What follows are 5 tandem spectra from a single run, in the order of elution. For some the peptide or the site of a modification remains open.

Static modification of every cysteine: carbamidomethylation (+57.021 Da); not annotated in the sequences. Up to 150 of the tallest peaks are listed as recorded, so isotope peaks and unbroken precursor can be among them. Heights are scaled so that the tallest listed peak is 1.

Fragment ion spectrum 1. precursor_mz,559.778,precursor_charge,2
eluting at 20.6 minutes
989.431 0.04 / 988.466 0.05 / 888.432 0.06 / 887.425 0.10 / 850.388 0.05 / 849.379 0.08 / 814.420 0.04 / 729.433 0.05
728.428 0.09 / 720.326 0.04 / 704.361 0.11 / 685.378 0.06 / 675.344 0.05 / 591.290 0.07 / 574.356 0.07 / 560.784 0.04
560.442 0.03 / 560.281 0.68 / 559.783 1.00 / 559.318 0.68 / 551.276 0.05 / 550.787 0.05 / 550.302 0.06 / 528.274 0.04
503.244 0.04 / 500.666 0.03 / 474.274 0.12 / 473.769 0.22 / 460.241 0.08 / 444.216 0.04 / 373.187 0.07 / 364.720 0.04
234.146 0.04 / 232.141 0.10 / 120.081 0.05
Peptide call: LRERGCDGR, moderate, 80%
Fragment annotation: p²⁺ 559.783, p²⁺ iso1 560.281, b7 887.425, y2 232.141, y7 849.379, b7 iso1 888.432, p-NH3²⁺ 551.276, y8-NH3 988.466, p-H2O²⁺ 550.787, y7 iso1 850.388, y6 720.326, b7²⁺ 444.216, y8²⁺ 503.244, p²⁺ iso2 560.784

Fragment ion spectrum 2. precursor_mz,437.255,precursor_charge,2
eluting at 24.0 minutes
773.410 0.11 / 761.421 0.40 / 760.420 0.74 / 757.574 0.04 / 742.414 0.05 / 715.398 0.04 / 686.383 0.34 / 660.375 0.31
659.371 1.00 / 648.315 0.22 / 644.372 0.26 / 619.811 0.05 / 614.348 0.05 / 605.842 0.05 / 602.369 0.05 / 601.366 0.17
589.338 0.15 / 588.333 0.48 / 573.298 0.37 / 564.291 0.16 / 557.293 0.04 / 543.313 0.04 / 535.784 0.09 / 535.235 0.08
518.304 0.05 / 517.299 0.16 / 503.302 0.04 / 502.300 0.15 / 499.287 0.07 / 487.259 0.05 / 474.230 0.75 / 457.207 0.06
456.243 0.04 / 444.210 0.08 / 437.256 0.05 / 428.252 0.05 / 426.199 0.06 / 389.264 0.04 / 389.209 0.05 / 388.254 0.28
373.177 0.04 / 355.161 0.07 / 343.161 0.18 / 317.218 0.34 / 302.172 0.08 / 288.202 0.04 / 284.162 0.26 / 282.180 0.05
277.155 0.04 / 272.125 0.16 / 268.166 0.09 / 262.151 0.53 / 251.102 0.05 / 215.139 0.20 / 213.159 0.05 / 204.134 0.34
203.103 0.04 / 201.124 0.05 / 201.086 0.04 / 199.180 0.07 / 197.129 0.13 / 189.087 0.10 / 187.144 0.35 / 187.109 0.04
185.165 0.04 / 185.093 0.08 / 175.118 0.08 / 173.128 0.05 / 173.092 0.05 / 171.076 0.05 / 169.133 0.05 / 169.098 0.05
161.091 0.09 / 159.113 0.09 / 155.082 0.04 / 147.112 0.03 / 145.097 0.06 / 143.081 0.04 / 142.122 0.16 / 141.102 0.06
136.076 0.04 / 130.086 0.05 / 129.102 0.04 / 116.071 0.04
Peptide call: unknown
Part of the spectrum fits: TSLVPDSR, 2+, precursor 437.73. Ions: y1 175.118, b2 189.087, y2 262.151, b3 302.172, y4 474.230, y5 573.298, y6 686.383, y7 773.410

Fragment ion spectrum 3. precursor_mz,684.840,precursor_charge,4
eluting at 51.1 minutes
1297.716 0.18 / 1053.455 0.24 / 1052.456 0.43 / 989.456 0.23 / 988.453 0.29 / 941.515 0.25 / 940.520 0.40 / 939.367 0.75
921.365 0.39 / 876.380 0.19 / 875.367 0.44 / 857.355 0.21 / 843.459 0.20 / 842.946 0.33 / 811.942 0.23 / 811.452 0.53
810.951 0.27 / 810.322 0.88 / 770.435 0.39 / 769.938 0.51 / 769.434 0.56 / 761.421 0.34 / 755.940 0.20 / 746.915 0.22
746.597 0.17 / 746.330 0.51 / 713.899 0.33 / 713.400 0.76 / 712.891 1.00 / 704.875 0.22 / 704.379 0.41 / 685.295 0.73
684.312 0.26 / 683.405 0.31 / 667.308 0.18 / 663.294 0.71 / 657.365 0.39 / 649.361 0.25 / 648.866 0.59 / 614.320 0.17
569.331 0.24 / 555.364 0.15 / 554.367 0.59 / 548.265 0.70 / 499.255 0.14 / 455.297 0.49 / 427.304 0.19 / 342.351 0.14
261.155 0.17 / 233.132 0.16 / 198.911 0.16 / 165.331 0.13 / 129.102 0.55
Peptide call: KLNVVEQEKIDQLM[+15.9949]IEM[+15.9949]DGTENK, very high, 99%
Fragment annotation: b12²⁺ 712.891, y7 810.322, y8 939.367, y6 663.294, y5 548.265, b11²⁺ 648.866, b5 554.367, b13²⁺ 769.434, y1-H2O 129.102, b7 811.452, b13²⁺ iso1 769.938, y7-CH4SO 746.330, b4 455.297, y8-CH4SO 875.367, y9 1052.456, b12-NH3²⁺ 704.379, b8 940.520, y8-H2O 921.365, b13²⁺ iso2 770.435, b14²⁺ 842.946, y9-CH4SO 988.453, y9 iso1 1053.455, y9-CH4SO iso1 989.456, b12-NH3²⁺ iso1 704.875, a4 427.304, y2 261.155

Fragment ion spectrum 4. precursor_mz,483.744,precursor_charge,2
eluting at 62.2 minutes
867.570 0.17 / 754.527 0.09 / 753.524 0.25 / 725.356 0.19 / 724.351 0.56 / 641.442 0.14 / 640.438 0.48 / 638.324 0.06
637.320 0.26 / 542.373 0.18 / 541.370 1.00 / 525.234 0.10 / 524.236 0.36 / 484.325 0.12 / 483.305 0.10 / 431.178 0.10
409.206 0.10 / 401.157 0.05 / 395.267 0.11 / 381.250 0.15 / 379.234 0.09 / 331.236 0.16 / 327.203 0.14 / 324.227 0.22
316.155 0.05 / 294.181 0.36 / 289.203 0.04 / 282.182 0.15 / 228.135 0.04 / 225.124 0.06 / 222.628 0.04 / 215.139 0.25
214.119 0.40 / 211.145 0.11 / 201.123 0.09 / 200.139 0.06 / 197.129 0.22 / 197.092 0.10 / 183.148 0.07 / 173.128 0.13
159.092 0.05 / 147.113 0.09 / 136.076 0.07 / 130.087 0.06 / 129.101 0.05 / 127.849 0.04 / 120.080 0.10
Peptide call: ELSLDDFK, very high, 98%
Fragment annotation: y6 724.351, y4 524.236, y2 294.181, y5 637.320, a2 215.139, y6 iso1 725.356, y3 409.206, int SLDD 431.178, y4 iso1 525.234, Imm-F 120.080, y1 147.113, b2-H2O 225.124, y1-NH3 130.087, y5 iso1 638.324, y1-H2O 129.101
Another precursor seems to contribute: VNIVPILAK, 2+, precursor 483.82. Ions: b2 214.119, b3 327.203, y3 331.236, y5 541.370, y6 640.438, y7 753.524, y8 867.570

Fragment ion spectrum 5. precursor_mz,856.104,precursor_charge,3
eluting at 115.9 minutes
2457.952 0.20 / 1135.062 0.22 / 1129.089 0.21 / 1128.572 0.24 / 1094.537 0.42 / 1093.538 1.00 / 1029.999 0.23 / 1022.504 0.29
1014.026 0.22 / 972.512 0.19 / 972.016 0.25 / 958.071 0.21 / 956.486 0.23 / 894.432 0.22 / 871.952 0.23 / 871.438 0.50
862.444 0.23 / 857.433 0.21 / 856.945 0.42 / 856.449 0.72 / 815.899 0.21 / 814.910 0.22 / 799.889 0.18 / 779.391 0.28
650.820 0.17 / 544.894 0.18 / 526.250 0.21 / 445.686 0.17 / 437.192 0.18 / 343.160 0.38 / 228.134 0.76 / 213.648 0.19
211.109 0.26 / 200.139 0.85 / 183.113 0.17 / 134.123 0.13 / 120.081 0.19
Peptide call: none found

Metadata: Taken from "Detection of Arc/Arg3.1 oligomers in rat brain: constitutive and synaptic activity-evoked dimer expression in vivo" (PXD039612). Sample species: Rattus norvegicus. Proteolytic enzyme: trypsin. The measurements used Orbitrap Exploris 480 as the mass spectrometer and HCD for fragmentation.